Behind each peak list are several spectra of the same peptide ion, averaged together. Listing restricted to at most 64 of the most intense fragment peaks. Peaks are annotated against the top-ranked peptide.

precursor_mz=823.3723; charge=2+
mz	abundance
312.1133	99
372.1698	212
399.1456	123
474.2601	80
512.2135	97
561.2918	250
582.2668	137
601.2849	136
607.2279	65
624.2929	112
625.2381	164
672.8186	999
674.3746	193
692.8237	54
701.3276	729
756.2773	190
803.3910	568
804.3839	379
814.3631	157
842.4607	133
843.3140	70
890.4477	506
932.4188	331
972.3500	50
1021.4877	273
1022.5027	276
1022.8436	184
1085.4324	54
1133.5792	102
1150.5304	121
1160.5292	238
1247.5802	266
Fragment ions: {"b4": 399.1456, "y4": 474.2601, "y5": 561.2918, "b6-H2O": 607.2279, "y11++": 624.2929, "b6": 625.2381, "y12++": 672.8186, "y6": 674.3746, "y13++": 701.3276, "b7": 756.2773, "parent-H2O++": 814.3631, "b8": 843.3140, "y8": 890.4477, "b9": 972.3500, "y9": 1021.4877, "y9 M+1": 1022.5027, "b10": 1085.4324, "y10": 1150.5304, "y11": 1247.5802}
Best candidate: DEGPPEMSEISDAIR - very strong, 99%
Chemical formula: C67H108N18O28S; Monoisotopic mass: 1644.7301 Da; Backbone bonds with an ion: 10 of 14; Stretches of unproven order: D1-E2, D12-R15

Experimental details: The sample is from Zea mays. Fragmented using CID.